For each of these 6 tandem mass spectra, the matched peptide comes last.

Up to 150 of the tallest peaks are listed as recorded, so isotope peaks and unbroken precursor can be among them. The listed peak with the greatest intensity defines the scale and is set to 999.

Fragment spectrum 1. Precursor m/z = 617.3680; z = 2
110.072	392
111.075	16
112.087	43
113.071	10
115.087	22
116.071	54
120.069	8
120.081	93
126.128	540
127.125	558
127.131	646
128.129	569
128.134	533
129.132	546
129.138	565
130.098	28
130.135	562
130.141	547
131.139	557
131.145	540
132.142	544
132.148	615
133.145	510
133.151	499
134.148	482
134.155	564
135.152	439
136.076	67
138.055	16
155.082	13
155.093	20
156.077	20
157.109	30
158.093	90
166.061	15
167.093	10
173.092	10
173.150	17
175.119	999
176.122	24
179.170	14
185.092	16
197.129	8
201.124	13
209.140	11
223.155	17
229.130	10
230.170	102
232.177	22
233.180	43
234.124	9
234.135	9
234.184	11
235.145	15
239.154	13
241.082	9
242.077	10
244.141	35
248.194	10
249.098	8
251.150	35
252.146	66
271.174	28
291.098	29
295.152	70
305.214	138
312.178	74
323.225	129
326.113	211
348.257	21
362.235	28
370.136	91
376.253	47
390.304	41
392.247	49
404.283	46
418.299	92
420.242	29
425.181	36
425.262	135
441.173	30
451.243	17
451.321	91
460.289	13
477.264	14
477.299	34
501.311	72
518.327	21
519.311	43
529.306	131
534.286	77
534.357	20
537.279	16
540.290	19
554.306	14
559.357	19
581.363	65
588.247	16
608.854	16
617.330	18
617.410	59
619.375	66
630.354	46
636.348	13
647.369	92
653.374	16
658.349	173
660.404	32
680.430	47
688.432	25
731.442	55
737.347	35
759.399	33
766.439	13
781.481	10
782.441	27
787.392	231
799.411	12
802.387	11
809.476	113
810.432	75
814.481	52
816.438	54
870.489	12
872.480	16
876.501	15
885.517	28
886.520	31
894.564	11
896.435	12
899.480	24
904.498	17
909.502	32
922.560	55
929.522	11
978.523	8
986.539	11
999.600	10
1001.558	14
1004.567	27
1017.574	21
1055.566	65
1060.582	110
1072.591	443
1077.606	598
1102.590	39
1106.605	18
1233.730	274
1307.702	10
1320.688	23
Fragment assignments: 175.119 (y(1)), 312.178 (y(2)), 425.262 (y(3)), 554.306 (y(4)), 653.374 (y(5)), 816.438 (y(6)), 418.299 (b(1)), 581.363 (b(2)), 680.430 (b(3)), 809.476 (b(4)), 922.560 (b(5)), 157.109 (y(1)-H2O), 158.093 (y(1)-NH3), 295.152 (y(2)-NH3), 537.279 (y(4)-NH3), 636.348 (y(5)-NH3), 799.411 (y(6)-NH3), 390.304 (a(1)), 781.481 (a(4)), 894.564 (a(5)), 608.854 (precursor-NH3²⁺), 1233.730 (precursor), 110.072 (immonium H), 112.087 (immonium R-NH3), 136.076 (immonium Y), 305.214 (cleaved tag), 126.128 (tag reporter), 127.125 (tag reporter), 127.131 (tag reporter), 128.129 (tag reporter), 128.134 (tag reporter), 129.132 (tag reporter), 129.138 (tag reporter), 130.135 (tag reporter), 130.141 (tag reporter), 131.139 (tag reporter), 131.145 (tag reporter), 132.142 (tag reporter), 132.148 (tag reporter), 133.145 (tag reporter), 133.151 (tag reporter), 134.148 (tag reporter), 134.155 (tag reporter), 135.152 (tag reporter), 111.075 (immonium H 13C), 176.122 (y(1) 13C)
Best candidate: (tmtpro)-LYVELHR - 98%
Molecular formula: C51[13C]7H93N13[15N]2O14

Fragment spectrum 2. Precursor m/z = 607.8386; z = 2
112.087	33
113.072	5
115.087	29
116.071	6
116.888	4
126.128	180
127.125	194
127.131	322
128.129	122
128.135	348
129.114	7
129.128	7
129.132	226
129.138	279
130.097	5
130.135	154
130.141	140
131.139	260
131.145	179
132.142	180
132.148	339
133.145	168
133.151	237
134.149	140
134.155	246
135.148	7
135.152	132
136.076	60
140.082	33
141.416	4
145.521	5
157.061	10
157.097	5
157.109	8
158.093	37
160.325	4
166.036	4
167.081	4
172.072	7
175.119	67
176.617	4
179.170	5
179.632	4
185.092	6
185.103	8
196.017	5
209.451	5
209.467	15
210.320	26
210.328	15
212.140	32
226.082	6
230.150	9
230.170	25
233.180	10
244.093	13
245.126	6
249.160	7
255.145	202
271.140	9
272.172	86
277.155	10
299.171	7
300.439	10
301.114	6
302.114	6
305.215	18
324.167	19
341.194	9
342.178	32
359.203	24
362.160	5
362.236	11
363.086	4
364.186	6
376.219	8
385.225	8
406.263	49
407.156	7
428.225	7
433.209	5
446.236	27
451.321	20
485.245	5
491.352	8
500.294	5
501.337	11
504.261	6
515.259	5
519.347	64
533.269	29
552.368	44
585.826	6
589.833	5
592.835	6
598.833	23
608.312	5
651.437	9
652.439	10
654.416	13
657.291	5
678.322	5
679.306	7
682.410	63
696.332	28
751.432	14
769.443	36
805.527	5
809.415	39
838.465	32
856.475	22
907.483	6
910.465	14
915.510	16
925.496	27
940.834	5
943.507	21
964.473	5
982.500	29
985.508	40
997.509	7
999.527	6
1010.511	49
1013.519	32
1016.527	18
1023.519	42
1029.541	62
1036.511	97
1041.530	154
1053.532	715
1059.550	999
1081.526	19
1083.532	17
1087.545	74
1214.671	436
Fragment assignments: 175.119 (y(1)), 272.172 (y(2)), 359.203 (y(3)), 446.236 (y(4)), 533.269 (y(5)), 696.332 (y(6)), 809.415 (y(7)), 406.263 (b(1)), 519.347 (b(2)), 682.410 (b(3)), 769.443 (b(4)), 856.475 (b(5)), 943.507 (b(6)), 157.109 (y(1)-H2O), 158.093 (y(1)-NH3), 255.145 (y(2)-NH3), 341.194 (y(3)-H2O), 342.178 (y(3)-NH3), 428.225 (y(4)-H2O), 515.259 (y(5)-H2O), 678.322 (y(6)-H2O), 679.306 (y(6)-NH3), 501.337 (b(2)-H2O), 751.432 (b(4)-H2O), 838.465 (b(5)-H2O), 925.496 (b(6)-H2O), 491.352 (a(2)), 654.416 (a(3)), 915.510 (a(6)), 598.833 (precursor-H2O²⁺), 1214.671 (precursor), 364.186 (int. LYS), 112.087 (immonium R-NH3), 129.114 (immonium R), 136.076 (immonium Y), 305.215 (cleaved tag), 126.128 (tag reporter), 127.125 (tag reporter), 127.131 (tag reporter), 128.129 (tag reporter), 128.135 (tag reporter), 129.128 (tag reporter), 129.132 (tag reporter), 129.138 (tag reporter), 130.135 (tag reporter), 130.141 (tag reporter), 131.139 (tag reporter), 131.145 (tag reporter), 132.142 (tag reporter), 132.148 (tag reporter), 133.145 (tag reporter), 133.151 (tag reporter), 134.149 (tag reporter), 134.155 (tag reporter), 135.148 (tag reporter), 135.152 (tag reporter)
Best candidate: (tmtpro)-TLYSSSPR - 99%
Molecular formula: C47[13C]7H88N12[15N]2O17

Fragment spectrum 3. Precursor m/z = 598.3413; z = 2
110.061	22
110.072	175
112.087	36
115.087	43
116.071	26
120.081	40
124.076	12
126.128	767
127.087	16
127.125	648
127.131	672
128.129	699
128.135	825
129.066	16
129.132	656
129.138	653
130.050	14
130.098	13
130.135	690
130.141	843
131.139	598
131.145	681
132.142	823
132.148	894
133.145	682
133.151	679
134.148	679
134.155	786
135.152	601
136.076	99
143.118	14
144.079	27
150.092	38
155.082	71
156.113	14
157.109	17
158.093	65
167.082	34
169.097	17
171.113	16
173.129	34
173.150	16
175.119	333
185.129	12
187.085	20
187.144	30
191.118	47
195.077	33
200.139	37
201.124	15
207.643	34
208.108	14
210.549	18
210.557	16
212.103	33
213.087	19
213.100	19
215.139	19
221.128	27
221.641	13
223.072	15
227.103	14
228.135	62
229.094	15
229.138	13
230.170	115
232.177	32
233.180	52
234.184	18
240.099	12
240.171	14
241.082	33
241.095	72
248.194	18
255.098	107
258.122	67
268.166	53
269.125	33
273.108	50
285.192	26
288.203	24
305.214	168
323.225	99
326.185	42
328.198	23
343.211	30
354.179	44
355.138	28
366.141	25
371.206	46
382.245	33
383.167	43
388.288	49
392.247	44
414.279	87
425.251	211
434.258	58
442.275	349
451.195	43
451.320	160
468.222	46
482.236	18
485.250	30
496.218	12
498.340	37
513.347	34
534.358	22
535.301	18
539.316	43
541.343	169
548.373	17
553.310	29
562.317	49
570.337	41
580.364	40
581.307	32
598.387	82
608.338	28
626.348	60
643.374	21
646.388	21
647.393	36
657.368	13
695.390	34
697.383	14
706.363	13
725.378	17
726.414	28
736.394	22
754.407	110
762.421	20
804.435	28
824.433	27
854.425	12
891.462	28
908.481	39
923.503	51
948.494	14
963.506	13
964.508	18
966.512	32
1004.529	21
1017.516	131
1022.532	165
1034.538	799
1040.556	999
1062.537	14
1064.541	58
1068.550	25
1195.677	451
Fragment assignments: 175.119 (y(1)), 288.203 (y(2)), 442.275 (y(4)), 221.641 (y(4)²⁺), 570.337 (y(5)), 657.368 (y(6)), 804.435 (y(7)), 392.247 (b(1)), 539.316 (b(2)), 626.348 (b(3)), 754.407 (b(4)), 908.481 (b(6)), 157.109 (y(1)-H2O), 158.093 (y(1)-NH3), 328.198 (y(3)-NH3), 425.251 (y(4)-NH3), 553.310 (y(5)-NH3), 608.338 (b(3)-H2O), 736.394 (b(4)-H2O), 891.462 (b(6)-NH3), 1004.529 (b(7)-NH3), 726.414 (a(4)), 1195.677 (precursor), 268.166 (int. PGL), 112.087 (immonium R-NH3), 120.081 (immonium F), 305.214 (cleaved tag), 126.128 (tag reporter), 127.125 (tag reporter), 127.131 (tag reporter), 128.129 (tag reporter), 128.135 (tag reporter), 129.132 (tag reporter), 129.138 (tag reporter), 130.135 (tag reporter), 130.141 (tag reporter), 131.139 (tag reporter), 131.145 (tag reporter), 132.142 (tag reporter), 132.148 (tag reporter), 133.145 (tag reporter), 133.151 (tag reporter), 134.148 (tag reporter), 134.155 (tag reporter), 135.152 (tag reporter)
Best candidate: (tmtpro)-SFSQPGLR - 98%
Molecular formula: C47[13C]7H87N13[15N]2O15

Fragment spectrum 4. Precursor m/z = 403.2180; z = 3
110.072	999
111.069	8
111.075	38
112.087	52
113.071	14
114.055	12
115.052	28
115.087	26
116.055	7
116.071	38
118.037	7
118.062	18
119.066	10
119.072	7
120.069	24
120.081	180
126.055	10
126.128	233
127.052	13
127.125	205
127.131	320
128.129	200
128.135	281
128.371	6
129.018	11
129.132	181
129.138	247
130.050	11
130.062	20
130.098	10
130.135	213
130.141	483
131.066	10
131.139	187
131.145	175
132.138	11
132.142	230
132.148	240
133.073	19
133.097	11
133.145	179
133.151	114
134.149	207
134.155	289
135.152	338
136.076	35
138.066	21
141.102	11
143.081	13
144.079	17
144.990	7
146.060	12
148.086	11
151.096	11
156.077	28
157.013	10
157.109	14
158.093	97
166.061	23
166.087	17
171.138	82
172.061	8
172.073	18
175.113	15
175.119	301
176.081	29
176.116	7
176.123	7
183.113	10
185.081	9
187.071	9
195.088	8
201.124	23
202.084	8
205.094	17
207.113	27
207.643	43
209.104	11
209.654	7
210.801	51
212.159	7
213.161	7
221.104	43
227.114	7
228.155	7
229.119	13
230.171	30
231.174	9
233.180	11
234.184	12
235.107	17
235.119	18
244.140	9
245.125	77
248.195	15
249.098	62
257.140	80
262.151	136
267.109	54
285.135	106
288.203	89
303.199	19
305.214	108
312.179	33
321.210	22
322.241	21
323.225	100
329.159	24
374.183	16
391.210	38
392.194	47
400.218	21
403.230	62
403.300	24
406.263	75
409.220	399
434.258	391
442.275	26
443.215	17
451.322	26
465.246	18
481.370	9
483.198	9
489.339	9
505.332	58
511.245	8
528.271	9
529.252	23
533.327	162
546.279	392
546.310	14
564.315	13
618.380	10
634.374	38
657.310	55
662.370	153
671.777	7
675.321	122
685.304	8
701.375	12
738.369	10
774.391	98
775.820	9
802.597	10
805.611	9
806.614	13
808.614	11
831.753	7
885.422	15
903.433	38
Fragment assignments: 175.119 (y(1)), 262.151 (y(2)), 409.220 (y(3)), 546.279 (y(4)), 675.321 (y(5)), 774.391 (y(6)), 434.258 (b(1)), 533.327 (b(2)), 662.370 (b(3)), 400.218 (b(4)²⁺), 157.109 (y(1)-H2O), 158.093 (y(1)-NH3), 244.140 (y(2)-H2O), 245.125 (y(2)-NH3), 391.210 (y(3)-H2O), 392.194 (y(3)-NH3), 528.271 (y(4)-H2O), 529.252 (y(4)-NH3), 657.310 (y(5)-H2O), 329.159 (y(5)-H2O²⁺), 406.263 (a(1)), 505.332 (a(2)), 634.374 (a(3)), 201.124 (int. VE-CO), 207.113 (int. FS-CO), 229.119 (int. VE), 235.107 (int. FS), 249.098 (int. EH-H2O), 257.140 (int. HF-CO), 267.109 (int. EH), 285.135 (int. HF), 110.072 (immonium H), 112.087 (immonium R-NH3), 120.081 (immonium F), 305.214 (cleaved tag), 126.128 (tag reporter), 127.125 (tag reporter), 127.131 (tag reporter), 128.129 (tag reporter), 128.135 (tag reporter), 129.132 (tag reporter), 129.138 (tag reporter), 130.135 (tag reporter), 130.141 (tag reporter), 131.139 (tag reporter), 131.145 (tag reporter), 132.138 (tag reporter), 132.142 (tag reporter), 132.148 (tag reporter), 133.145 (tag reporter), 133.151 (tag reporter), 134.149 (tag reporter), 134.155 (tag reporter), 135.152 (tag reporter), 111.075 (immonium H 13C), 176.123 (y(1) 13C)
Best candidate: (tmtpro)-EVEHFSR - 99%
Molecular formula: C47[13C]7H83N13[15N]2O16

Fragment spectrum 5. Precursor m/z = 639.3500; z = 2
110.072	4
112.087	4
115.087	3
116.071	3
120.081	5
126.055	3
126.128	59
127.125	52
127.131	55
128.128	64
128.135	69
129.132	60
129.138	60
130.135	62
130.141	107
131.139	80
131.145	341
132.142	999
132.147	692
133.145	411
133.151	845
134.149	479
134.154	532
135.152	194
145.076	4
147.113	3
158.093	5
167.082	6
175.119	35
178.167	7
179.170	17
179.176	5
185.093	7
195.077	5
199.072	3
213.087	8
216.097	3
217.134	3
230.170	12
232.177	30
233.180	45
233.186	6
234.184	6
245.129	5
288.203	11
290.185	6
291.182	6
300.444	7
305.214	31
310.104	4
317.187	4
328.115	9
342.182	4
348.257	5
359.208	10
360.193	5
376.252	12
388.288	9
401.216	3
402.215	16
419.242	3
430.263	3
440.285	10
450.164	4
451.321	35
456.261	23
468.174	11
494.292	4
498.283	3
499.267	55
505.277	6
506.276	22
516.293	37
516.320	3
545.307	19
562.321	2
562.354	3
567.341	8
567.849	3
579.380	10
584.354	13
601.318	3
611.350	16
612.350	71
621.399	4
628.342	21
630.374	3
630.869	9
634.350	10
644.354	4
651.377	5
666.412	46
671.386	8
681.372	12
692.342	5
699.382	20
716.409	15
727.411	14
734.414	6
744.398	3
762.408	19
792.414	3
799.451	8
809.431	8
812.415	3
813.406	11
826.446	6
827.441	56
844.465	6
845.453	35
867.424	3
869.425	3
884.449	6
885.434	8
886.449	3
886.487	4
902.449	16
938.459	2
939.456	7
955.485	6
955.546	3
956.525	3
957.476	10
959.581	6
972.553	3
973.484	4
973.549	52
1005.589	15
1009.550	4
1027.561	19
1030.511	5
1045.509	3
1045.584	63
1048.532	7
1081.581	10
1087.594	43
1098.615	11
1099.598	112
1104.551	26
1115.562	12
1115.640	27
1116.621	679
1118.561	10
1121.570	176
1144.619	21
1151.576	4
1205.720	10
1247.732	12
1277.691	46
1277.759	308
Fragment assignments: 175.119 (y(1)), 419.242 (y(3)), 516.293 (y(4)), 644.354 (y(5)), 902.449 (y(9)), 376.252 (b(1)), 634.350 (b(5)), 762.408 (b(6)), 158.093 (y(1)-NH3), 402.215 (y(3)-NH3), 498.283 (y(4)-H2O), 499.267 (y(4)-NH3), 744.398 (b(6)-H2O), 348.257 (a(1)), 734.414 (a(6)), 1277.691 (precursor), 112.087 (immonium R-NH3), 120.081 (immonium F), 305.214 (cleaved tag), 126.128 (tag reporter), 127.125 (tag reporter), 127.131 (tag reporter), 128.128 (tag reporter), 128.135 (tag reporter), 129.132 (tag reporter), 129.138 (tag reporter), 130.135 (tag reporter), 130.141 (tag reporter), 131.139 (tag reporter), 131.145 (tag reporter), 132.142 (tag reporter), 132.147 (tag reporter), 133.145 (tag reporter), 133.151 (tag reporter), 134.149 (tag reporter), 134.154 (tag reporter), 135.152 (tag reporter)
Best candidate: (tmtpro)-AGGGSQPPFR - 90%
Molecular formula: C50[13C]7H89N15[15N]2O16

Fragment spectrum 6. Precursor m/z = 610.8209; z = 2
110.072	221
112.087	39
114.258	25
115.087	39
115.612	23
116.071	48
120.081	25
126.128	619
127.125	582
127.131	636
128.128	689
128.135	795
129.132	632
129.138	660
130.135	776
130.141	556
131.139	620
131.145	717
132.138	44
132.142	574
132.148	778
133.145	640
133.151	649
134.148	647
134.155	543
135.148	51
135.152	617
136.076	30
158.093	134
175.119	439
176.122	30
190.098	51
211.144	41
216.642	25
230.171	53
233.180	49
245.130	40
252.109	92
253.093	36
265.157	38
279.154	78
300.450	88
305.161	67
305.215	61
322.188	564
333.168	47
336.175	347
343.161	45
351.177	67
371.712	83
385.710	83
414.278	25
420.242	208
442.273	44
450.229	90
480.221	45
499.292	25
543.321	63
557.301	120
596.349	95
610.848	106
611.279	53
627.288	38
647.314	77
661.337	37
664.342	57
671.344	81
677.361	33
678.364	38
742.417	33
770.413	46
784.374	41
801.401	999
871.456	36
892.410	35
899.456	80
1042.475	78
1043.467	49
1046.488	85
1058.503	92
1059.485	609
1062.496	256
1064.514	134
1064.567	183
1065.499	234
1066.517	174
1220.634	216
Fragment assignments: 175.119 (y(1)), 322.188 (y(2)), 664.342 (y(5)), 801.401 (y(6)), 420.242 (b(1)), 557.301 (b(2)), 671.344 (b(3)), 770.413 (b(4)), 385.710 (b(4)²⁺), 899.456 (b(5)), 450.229 (b(5)²⁺), 158.093 (y(1)-NH3), 305.161 (y(2)-NH3), 647.314 (y(5)-NH3), 784.374 (y(6)-NH3), 742.417 (a(4)), 871.456 (a(5)), 1220.634 (precursor), 252.109 (int. HN), 343.161 (int. NVE), 351.177 (int. HNV), 480.221 (int. HNVE), 110.072 (immonium H), 112.087 (immonium R-NH3), 120.081 (immonium F), 305.215 (cleaved tag), 126.128 (tag reporter), 127.125 (tag reporter), 127.131 (tag reporter), 128.128 (tag reporter), 128.135 (tag reporter), 129.132 (tag reporter), 129.138 (tag reporter), 130.135 (tag reporter), 130.141 (tag reporter), 131.139 (tag reporter), 131.145 (tag reporter), 132.138 (tag reporter), 132.142 (tag reporter), 132.148 (tag reporter), 133.145 (tag reporter), 133.151 (tag reporter), 134.148 (tag reporter), 134.155 (tag reporter), 135.148 (tag reporter), 135.152 (tag reporter), 176.122 (y(1) 13C)
Best candidate: (tmtpro)-DHNVEFR - 99%
Molecular formula: C47[13C]7H82N14[15N]2O16

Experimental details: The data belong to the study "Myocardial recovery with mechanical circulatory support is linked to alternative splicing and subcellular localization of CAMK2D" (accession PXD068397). Biological source: Homo sapiens. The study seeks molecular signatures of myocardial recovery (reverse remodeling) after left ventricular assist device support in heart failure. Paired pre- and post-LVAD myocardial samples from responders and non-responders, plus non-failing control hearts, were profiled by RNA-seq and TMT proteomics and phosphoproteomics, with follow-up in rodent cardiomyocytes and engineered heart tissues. Heart tissue reduced/alkylated (TCEP, chloroacetamide), SP3 Lys-C/trypsin digestion, TiO2 then Fe-NTA phosphopeptide enrichment, TMTpro labelling, high-pH reversed-phase fractionation into 12 fractions, nanoLC C18 on Q Exactive HF-X, DDA top15 HCD. Proteins were subjected to digestion with trypsin. The mass spectrometer used for acquisition was Q Exactive HF-X. These are deconvoluted peaks, so an ion of higher charge, the precursor included, can appear at its 1+ m/z.